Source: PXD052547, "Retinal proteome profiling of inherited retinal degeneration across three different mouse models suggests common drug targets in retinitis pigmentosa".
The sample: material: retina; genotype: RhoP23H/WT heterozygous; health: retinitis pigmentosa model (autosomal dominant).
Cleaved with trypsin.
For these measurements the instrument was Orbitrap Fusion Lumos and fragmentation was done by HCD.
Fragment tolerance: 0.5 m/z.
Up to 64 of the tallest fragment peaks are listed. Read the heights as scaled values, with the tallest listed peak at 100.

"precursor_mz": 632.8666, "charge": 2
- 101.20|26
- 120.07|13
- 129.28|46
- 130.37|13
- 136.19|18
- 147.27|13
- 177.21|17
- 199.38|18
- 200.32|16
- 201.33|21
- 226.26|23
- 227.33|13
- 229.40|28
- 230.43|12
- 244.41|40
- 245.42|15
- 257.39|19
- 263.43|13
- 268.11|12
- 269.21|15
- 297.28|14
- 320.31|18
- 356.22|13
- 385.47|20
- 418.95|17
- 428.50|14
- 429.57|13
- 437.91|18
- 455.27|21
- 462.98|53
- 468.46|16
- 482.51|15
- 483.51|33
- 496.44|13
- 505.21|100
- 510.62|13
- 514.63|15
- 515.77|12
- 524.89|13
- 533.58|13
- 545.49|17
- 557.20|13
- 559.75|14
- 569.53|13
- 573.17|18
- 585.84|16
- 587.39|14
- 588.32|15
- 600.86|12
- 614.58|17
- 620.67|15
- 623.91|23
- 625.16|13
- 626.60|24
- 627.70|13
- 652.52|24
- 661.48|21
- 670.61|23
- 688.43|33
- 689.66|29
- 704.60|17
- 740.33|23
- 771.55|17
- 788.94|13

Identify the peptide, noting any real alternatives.
GAQPQILEAIPK
Posterior probability: 99%

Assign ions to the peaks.
147.27 y_1 | 244.41 y_2 | 428.50 y_4 | 670.61 y_6 | 505.21 y_9^2 | 129.28 b_2 | 257.39 b_3 | 482.51 b_5 | 226.26 y_2-18 | 101.20 a_2 | 229.40 a_3

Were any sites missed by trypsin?
Zero missed sites.

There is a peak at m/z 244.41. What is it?
The signal at m/z 244.41 is annotated y_2: the last 2 residues (PK), charge 1+.